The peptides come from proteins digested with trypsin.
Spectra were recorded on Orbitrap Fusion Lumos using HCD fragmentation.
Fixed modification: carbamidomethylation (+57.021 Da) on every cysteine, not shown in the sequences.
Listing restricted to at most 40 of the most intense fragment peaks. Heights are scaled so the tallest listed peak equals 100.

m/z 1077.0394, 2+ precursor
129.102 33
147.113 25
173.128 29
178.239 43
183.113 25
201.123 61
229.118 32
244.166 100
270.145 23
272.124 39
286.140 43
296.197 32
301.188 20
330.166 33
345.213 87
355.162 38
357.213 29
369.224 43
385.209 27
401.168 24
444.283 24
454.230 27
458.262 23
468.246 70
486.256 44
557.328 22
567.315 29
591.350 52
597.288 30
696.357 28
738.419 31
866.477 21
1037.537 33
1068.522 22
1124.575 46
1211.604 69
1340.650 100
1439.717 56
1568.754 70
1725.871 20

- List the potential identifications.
  VTLDGVEVESSGNQFFVTPK
Confidence: 99%
Next best: none found

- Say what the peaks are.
  m/z 129.102: y1-H2O
m/z 147.113: y1
m/z 173.128: a2
m/z 183.113: b2-H2O
m/z 201.123: b2
m/z 229.118: LD internal
m/z 244.166: y2
m/z 272.124: DGV internal
m/z 286.140: LDG internal
m/z 296.197: b3-H2O
m/z 330.166: TLD internal
m/z 345.213: y3
m/z 385.209: LDGV internal
m/z 401.168: DGVE internal
m/z 444.283: y4
m/z 458.262: a5
m/z 468.246: b5-H2O
m/z 486.256: b5
m/z 567.315: b6-H2O
m/z 591.350: y5
m/z 696.357: b7-H2O
m/z 738.419: y6
m/z 866.477: y7
m/z 1037.537: y9
m/z 1068.522: parent-NH3++
m/z 1124.575: y10
m/z 1211.604: y11
m/z 1340.650: y12
m/z 1439.717: y13
m/z 1568.754: y14

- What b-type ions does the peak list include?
  b2 and b5.